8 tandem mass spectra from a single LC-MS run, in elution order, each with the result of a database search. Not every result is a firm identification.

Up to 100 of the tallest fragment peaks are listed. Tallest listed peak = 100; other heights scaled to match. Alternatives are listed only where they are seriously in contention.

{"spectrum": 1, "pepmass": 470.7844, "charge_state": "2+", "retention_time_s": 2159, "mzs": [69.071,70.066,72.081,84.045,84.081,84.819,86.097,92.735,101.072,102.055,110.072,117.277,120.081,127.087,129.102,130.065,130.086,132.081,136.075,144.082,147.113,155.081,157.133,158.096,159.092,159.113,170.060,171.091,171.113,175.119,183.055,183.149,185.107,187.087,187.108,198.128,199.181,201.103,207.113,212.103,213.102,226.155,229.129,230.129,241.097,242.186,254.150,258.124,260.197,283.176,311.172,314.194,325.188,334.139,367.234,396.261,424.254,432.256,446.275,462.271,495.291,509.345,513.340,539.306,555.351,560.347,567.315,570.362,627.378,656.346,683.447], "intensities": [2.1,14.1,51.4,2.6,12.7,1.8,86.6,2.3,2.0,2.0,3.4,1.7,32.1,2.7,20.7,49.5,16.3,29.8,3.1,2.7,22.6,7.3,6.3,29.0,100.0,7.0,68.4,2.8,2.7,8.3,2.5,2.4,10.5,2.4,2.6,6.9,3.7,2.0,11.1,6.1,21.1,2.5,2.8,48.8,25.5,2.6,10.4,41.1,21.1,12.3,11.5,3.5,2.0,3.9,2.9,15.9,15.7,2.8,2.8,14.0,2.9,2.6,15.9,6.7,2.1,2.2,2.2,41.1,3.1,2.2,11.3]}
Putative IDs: {"WAIGPGVLK": "very strong"}
Peptide ends: one end was not made by the enzyme
Annotation: 147.113 is y1; 260.197 is y2; 513.340 is y5; 570.362 is y6; 683.447 is y7; 258.124 is b2; 129.102 is y1-H2O; 130.086 is y1-NH3; 242.186 is y2-H2O; 230.129 is a2; 462.271 is prec-NH3++; 127.087 is internal-GP-CO; 155.081 is internal-GP; 171.113 is internal-IG; 212.103 is internal-GPG; 254.150 is internal-PGV; 311.172 is internal-GPGV; 325.188 is internal-IGPG; 367.234 is internal-PGVL; 70.066 is Imm-P; 72.081 is Imm-V; 84.081 is Imm-K-NH3; 86.097 is Imm-L/I; 159.092 is Imm-W

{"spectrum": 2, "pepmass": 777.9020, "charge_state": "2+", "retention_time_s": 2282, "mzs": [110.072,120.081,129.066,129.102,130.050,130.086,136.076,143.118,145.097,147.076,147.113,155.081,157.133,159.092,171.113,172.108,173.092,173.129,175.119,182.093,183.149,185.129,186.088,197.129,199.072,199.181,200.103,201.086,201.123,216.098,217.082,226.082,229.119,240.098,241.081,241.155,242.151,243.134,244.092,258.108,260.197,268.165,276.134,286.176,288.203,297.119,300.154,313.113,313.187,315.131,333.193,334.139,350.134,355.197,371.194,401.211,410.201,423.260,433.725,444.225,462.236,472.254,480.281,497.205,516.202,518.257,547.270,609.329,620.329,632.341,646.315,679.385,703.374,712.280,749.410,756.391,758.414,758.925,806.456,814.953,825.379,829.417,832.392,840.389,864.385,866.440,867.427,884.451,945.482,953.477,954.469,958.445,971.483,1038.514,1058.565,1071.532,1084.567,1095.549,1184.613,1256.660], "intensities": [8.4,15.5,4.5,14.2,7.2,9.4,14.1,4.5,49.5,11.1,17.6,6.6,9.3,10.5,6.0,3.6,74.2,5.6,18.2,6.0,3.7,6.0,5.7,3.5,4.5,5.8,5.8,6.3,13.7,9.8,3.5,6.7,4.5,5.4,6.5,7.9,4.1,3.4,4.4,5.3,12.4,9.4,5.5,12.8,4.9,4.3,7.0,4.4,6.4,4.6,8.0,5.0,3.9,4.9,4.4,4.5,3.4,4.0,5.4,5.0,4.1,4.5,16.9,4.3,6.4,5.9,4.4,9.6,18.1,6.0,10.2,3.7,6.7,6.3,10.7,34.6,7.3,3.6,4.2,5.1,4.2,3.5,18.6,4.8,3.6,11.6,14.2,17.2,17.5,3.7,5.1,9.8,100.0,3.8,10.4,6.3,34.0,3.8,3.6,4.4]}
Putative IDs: unassigned

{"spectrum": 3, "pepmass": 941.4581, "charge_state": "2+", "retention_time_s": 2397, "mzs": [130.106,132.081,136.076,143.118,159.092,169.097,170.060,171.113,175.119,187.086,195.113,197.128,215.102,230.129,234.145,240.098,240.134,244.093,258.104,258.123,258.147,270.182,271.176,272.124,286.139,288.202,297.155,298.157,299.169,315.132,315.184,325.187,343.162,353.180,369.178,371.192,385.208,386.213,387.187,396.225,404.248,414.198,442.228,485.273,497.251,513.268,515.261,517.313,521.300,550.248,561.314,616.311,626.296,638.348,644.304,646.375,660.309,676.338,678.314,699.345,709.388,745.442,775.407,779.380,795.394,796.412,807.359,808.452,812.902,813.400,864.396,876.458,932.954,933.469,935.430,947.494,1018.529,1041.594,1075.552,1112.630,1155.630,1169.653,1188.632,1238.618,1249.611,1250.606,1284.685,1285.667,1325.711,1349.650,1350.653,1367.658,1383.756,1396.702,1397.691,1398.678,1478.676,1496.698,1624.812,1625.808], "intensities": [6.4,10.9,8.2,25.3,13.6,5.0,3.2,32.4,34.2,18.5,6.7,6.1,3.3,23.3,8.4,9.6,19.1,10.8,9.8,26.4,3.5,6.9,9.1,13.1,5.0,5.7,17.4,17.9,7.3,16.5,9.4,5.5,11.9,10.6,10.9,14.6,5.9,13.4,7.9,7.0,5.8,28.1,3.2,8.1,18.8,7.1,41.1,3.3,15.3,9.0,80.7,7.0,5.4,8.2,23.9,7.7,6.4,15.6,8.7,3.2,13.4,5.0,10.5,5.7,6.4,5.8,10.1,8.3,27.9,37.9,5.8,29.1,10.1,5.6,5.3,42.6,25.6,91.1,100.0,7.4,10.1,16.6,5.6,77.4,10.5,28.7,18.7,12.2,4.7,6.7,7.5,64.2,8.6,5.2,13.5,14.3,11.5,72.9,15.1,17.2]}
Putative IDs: {"AWKEQ(deam)YGAATVDSWLR": "very strong"}
Annotation: 175.119 is y1; 288.202 is y2; 561.314 is y4; 676.338 is y5; 775.407 is y6; 876.458 is y7; 947.494 is y8; 1018.529 is y9; 1075.552 is y10; 1238.618 is y11; 1367.658 is y12; 1496.698 is y13; 1624.812 is y14; 812.902 is y14++; 258.123 is b2; 515.261 is b4; 644.304 is b5; 807.359 is b6; 864.396 is b7; 935.430 is b8; 271.176 is y2-NH3; 1349.650 is y12-H2O; 1478.676 is y13-H2O; 497.251 is b4-H2O; 626.296 is b5-H2O; 230.129 is a2; 616.311 is a5; 932.954 is prec-NH3++; 215.102 is internal-VD; 240.134 is internal-KE-H2O; 258.147 is internal-KE; 315.184 is internal-WK; 369.178 is internal-KEQ(deam)-H2O; 387.187 is internal-KEQ(deam); 550.248 is internal-KEQ(deam)Y; 136.076 is Imm-Y; 159.092 is Imm-W; 813.400 is y14++ M+1; 1350.653 is y12-H2O M+1; 1625.808 is y14 M+1

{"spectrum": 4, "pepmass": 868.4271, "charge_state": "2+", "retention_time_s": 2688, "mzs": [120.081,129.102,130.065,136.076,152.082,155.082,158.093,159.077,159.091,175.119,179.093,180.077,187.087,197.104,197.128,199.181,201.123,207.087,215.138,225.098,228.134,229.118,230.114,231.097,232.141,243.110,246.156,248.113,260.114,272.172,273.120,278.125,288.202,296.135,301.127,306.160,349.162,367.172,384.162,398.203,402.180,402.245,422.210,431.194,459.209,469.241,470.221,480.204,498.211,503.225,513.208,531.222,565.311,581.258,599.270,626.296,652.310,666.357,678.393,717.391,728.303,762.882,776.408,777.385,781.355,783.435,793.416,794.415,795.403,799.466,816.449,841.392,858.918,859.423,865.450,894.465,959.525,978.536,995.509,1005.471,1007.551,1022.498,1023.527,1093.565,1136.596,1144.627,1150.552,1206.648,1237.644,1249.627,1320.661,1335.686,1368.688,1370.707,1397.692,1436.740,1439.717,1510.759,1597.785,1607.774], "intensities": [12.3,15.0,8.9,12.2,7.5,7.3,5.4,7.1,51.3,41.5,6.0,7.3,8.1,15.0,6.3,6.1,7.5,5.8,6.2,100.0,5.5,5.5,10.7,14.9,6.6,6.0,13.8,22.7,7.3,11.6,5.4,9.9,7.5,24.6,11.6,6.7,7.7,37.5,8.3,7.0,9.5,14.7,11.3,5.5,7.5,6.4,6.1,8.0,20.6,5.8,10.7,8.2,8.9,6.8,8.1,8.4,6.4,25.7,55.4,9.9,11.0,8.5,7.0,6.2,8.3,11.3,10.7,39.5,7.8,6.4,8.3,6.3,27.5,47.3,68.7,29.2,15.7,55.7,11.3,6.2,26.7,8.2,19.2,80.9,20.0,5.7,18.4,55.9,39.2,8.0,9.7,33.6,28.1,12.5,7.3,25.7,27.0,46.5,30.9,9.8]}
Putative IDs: {"HSAAMTEITDYLGLGR at M+1": "very strong"}
Annotation: 175.119 is y1; 232.141 is y2; 402.245 is y4; 678.393 is y6; 793.416 is y7; 894.465 is y8; 1007.551 is y9; 1136.596 is y10; 1237.644 is y11; 1368.688 is y12; 1439.717 is y13; 1510.759 is y14; 1597.785 is y15; 225.098 is b2; 296.135 is b3; 367.172 is b4; 498.211 is b5; 728.303 is b7; 841.392 is b8; 158.093 is y1-NH3; 207.087 is b2-H2O; 278.125 is b3-H2O; 349.162 is b4-H2O; 480.204 is b5-H2O; 197.104 is a2; 470.221 is a5; 858.918 is prec-H2O++; 859.423 is prec-NH3++; 159.077 is internal-SA; 197.128 is internal-IT-H2O; 215.138 is internal-IT; 228.134 is internal-GLG; 230.114 is internal-SAA; 231.097 is internal-TE; 459.209 is internal-EITD; 136.076 is Imm-Y; 794.415 is y7 M+1

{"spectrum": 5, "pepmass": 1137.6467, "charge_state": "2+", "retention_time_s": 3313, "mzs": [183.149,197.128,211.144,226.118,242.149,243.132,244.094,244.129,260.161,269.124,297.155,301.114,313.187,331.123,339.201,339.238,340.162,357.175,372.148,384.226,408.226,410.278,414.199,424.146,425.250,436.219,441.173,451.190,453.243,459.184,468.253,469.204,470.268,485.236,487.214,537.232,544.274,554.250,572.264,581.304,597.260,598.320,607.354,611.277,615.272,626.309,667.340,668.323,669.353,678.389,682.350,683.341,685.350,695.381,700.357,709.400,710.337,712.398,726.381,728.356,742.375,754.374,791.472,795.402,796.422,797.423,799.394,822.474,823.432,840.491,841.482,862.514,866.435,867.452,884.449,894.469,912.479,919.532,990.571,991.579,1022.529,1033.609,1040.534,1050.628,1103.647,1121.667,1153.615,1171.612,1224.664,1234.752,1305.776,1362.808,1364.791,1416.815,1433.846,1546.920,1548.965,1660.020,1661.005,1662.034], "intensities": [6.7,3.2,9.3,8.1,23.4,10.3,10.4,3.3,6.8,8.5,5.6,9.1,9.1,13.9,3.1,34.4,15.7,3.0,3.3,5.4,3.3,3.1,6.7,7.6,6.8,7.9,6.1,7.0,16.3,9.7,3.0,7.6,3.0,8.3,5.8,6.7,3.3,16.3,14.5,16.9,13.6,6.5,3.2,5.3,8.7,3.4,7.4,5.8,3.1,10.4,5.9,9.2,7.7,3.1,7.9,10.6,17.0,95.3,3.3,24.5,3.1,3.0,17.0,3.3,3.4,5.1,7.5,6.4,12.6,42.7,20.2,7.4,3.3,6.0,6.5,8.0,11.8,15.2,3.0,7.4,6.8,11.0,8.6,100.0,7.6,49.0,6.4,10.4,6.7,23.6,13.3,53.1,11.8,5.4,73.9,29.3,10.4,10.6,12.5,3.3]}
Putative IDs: {"GVSAGDQLIAGALAPIKPGNALQL": "very strong"}
Peptide ends: one end was not made by the enzyme
Annotation: 260.161 is y2; 712.398 is y7; 840.491 is y8; 1050.628 is y10; 1121.667 is y11; 1234.752 is y12; 1305.776 is y13; 1362.808 is y14; 1433.846 is y15; 1546.920 is y16; 1660.020 is y17; 244.129 is b3; 487.214 is b6; 615.272 is b7; 728.356 is b8; 912.479 is b10; 1040.534 is b12; 1153.615 is b13; 1224.664 is b14; 242.149 is y2-H2O; 243.132 is y2-NH3; 598.320 is y6-NH3; 1033.609 is y10-NH3; 1416.815 is y15-NH3; 226.118 is b3-H2O; 297.155 is b4-H2O; 469.204 is b6-H2O; 597.260 is b7-H2O; 710.337 is b8-H2O; 823.432 is b9-H2O; 894.469 is b10-H2O; 1022.529 is b12-H2O; 700.357 is a8; 183.149 is internal-PI-CO; 211.144 is internal-PI; 244.094 is internal-DQ; 269.124 is internal-PGN; 301.114 is internal-GDQ; 313.187 is internal-ALQ; 331.123 is internal-SAGD; 339.238 is internal-PIK; 340.162 is internal-PGNA; 357.175 is internal-DQL; 372.148 is internal-AGDQ; 410.278 is internal-APIK; 414.199 is internal-GDQL; 453.243 is internal-PGNAL; 581.304 is internal-PGNALQ; 607.354 is internal-PIKPGN

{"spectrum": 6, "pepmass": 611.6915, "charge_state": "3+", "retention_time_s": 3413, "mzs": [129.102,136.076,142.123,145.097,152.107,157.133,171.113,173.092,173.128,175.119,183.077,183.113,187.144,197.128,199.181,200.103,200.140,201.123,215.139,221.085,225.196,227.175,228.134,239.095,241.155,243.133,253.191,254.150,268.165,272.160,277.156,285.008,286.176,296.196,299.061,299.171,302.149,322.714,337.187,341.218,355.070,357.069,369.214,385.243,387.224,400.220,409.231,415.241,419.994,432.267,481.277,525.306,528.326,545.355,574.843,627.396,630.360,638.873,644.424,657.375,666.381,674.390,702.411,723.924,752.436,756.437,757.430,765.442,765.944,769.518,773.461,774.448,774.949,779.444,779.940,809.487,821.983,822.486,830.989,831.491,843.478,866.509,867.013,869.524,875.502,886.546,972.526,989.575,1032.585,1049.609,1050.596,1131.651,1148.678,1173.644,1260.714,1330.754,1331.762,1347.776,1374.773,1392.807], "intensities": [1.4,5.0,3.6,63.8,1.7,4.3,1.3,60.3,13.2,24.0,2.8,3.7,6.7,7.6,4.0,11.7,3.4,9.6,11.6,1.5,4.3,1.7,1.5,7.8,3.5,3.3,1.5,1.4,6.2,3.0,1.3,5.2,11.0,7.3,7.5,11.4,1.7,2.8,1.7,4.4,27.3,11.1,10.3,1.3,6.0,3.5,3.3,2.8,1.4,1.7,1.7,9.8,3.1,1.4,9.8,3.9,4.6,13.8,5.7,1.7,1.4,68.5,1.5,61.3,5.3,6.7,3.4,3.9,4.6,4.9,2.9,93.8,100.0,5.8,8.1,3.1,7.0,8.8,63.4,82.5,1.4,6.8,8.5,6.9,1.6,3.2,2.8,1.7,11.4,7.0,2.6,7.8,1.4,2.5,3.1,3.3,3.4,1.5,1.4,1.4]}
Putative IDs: no confident match

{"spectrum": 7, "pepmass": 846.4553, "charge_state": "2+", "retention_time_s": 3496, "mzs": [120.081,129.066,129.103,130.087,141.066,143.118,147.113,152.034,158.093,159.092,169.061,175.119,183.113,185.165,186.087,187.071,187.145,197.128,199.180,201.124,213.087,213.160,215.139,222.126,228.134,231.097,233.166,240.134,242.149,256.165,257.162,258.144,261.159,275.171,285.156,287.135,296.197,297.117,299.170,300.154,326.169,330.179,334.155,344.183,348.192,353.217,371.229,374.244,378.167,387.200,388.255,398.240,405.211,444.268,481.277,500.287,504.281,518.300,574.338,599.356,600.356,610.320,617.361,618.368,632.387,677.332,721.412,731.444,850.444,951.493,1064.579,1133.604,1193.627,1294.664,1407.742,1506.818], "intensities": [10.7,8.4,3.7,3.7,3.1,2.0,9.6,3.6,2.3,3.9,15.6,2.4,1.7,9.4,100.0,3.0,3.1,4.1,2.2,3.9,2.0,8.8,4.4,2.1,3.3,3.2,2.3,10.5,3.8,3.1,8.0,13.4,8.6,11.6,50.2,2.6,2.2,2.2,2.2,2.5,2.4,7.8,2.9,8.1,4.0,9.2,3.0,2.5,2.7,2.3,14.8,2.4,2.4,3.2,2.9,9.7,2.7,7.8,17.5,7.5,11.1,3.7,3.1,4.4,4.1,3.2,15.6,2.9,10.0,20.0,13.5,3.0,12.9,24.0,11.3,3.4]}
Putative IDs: not identified

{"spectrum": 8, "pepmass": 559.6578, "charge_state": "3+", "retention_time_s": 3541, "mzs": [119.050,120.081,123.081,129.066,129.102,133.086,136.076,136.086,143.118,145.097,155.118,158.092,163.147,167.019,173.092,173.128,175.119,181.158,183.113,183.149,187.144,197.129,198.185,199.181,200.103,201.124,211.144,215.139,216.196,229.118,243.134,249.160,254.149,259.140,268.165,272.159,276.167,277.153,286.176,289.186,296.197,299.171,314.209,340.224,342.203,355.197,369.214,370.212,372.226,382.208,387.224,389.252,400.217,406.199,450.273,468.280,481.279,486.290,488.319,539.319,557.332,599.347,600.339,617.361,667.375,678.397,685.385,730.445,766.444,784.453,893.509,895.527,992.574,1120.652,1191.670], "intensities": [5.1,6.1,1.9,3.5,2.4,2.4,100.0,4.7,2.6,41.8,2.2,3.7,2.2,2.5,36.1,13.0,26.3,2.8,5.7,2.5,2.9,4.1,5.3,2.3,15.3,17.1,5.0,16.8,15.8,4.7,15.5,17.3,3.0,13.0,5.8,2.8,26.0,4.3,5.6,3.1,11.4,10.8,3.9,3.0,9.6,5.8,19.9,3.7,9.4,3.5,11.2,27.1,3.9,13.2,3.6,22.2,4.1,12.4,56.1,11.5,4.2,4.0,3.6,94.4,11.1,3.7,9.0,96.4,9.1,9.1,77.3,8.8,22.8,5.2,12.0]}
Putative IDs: no confident match

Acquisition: Digestion: trypsin. Recorded on Q Exactive.